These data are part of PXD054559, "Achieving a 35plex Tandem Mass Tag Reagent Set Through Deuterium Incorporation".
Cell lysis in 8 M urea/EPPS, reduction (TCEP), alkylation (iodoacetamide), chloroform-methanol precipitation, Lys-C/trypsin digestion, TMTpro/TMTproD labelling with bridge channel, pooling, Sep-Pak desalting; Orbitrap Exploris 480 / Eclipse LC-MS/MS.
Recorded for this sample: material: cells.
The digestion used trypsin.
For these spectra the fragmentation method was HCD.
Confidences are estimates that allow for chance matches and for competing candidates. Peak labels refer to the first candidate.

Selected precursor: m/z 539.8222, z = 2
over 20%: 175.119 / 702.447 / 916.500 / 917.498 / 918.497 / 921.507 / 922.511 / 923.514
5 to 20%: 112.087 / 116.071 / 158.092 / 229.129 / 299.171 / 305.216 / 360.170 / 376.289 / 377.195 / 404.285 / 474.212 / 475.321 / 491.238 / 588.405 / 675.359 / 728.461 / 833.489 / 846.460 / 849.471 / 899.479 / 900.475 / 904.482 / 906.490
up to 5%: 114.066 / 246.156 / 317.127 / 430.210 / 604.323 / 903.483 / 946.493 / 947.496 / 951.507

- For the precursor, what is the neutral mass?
  Applying (m/z − 1.00728) × 2 yields 1077.630 Da.

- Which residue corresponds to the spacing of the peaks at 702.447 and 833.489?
  The observed gap, 131.042, agrees with the residue mass of methionine (M), 131.040.

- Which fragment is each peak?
  m/z 112.087: Imm-R-NH3
m/z 158.092: y(1)-NH3
m/z 175.119: y(1)
m/z 229.129: y(2)-NH3
m/z 246.156: y(2)
m/z 299.171: internal-ALN
m/z 305.216: tag ion
m/z 317.127: internal-NMA
m/z 360.170: y(3)-NH3
m/z 376.289: a(1)
m/z 377.195: y(3)
m/z 404.285: b(1)
m/z 430.210: internal-ALNM
m/z 474.212: y(4)-NH3
m/z 475.321: b(2)
m/z 491.238: y(4)
m/z 588.405: b(3)
m/z 604.323: y(5)
m/z 675.359: y(6)
m/z 702.447: b(4)
m/z 833.489: b(5)

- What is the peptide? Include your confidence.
  [TMTpro]-VALNMAR (99%)

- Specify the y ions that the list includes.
  y1, y2, y3, y4, y5 and y6.